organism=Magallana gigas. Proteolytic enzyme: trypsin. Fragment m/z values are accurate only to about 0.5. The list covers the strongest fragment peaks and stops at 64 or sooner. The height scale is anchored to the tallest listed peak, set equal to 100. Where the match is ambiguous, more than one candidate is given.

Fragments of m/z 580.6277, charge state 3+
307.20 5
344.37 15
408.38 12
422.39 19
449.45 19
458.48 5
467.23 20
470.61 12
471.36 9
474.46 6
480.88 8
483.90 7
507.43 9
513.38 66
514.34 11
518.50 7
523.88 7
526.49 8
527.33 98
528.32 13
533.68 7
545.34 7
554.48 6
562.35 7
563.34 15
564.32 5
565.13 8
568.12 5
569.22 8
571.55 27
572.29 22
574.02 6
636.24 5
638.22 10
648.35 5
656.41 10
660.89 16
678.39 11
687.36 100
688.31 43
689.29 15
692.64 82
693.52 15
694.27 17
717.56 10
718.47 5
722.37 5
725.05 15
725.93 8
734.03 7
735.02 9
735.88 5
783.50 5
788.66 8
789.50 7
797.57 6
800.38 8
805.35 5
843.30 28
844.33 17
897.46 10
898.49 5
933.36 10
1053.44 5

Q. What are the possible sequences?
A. YGAHNYHPLPVAIC(cam)K
Est. probability: 99%

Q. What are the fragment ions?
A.
* 307.20 = y2
* 344.37 = y6²⁺
* 422.39 = b7²⁺
* 449.45 = y8²⁺
* 470.61 = b8²⁺
* 507.43 = y13³⁺
* 527.33 = b9²⁺
* 572.29 = y5-H2O
* 656.41 = y11²⁺
* 660.89 = b12²⁺
* 687.36 = y6
* 688.31 = y6 iso1
* 717.56 = b13²⁺
* 725.05 = y12²⁺
* 797.57 = b14²⁺
* 800.38 = y7
* 843.30 = b7
* 844.33 = b7 iso1
* 897.46 = y8
* 898.49 = y8 iso1
* 1053.44 = b9

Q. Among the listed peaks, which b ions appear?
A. b7, b8, b9, b12, b13 and b14.

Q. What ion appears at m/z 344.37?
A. m/z 344.37 is y6²⁺: the last 6 residues (PVAICK), charge 2+.

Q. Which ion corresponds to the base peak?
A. m/z 687.36 is identified as y6, representing the last 6 residues (PVAICK), charge 1+.